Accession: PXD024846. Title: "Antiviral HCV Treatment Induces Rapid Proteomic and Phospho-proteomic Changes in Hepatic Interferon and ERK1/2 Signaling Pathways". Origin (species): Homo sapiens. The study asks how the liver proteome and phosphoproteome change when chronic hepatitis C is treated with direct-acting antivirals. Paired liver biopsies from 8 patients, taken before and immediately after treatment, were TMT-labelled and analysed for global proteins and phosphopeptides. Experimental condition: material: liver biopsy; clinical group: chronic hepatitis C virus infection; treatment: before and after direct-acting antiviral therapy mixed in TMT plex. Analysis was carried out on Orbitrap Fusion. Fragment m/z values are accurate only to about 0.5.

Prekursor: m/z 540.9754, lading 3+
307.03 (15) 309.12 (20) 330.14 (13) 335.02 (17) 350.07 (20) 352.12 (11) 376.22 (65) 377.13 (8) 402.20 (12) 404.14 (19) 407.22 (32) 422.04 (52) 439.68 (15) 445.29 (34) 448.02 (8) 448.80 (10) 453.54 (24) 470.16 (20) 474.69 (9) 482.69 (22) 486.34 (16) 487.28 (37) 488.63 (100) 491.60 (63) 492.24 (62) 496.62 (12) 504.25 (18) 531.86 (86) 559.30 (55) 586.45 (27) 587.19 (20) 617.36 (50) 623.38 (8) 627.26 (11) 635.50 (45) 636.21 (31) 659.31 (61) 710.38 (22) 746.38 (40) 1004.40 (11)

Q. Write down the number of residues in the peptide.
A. 10 amino acid residues.

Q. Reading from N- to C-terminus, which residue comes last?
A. Lysine, symbol K.

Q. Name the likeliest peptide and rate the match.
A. (+229.16)-TAPQT(+79.97)PVLQK(+229.16)
Reliability: 99%

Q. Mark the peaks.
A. 309.12 [y3++]; 376.22 [y1+]; 377.13 [y1+ isotope]; 402.20 [b2+]; 404.14 [b6-H3PO4++]; 407.22 [y5++]; 448.80 [y6-H3PO4++]; 453.54 [b6++ or b7-H3PO4++]; 486.34 [y2-H2O+]; 504.25 [y2+]; 559.30 [b8++]; 617.36 [y3+]; 623.38 [b9++]; 627.26 [b4+]; 710.38 [b5-H3PO4+]; 1004.40 [b7+]